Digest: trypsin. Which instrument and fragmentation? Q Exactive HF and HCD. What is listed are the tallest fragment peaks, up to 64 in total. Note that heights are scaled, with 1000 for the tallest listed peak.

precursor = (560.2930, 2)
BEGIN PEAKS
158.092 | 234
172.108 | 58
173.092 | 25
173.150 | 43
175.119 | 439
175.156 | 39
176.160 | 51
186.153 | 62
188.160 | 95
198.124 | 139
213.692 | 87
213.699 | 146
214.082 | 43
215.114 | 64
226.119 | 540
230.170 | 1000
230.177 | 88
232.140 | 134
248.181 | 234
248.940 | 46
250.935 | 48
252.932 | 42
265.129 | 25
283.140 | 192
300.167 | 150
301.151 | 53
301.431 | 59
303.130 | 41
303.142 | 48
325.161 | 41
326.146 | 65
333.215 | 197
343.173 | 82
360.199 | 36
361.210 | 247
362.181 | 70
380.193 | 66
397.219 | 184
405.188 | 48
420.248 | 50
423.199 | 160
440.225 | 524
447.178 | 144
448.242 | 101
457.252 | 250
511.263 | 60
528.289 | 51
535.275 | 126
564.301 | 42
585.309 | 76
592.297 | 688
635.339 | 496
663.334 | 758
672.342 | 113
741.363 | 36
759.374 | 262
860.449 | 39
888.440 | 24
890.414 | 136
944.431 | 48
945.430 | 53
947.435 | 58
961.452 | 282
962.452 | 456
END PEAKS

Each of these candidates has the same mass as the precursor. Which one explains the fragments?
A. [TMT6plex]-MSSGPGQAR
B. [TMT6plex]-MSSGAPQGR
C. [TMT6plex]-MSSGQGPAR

Option B. b and y ions matched in the spectrum: 10 for A, 15 for B and 10 for C.

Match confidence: high
Labelled peaks: y1 = 175.119 | y2 = 232.140 | y3 = 360.199 | y4 = 457.252 | y5 = 528.289 | y6 = 585.309 | y7 = 672.342 | y8 = 759.374 | y8++ = 380.193 | b1 = 361.210 | b2 = 448.242 | b3 = 535.275 | b4 = 592.297 | b5 = 663.334 | b7 = 888.440 | y1-NH3 = 158.092 | y2-NH3 = 215.114 | y3-NH3 = 343.173 | y4-NH3 = 440.225 | y5-NH3 = 511.263 | y8-H2O = 741.363 | a1 = 333.215 | a2 = 420.248 | a4 = 564.301 | a5 = 635.339 | a7 = 860.449 | int. PQ-CO = 198.124 | int. PQ = 226.119 | int. PQG = 283.140 | int. SSGA = 303.130 | intact tag = 230.170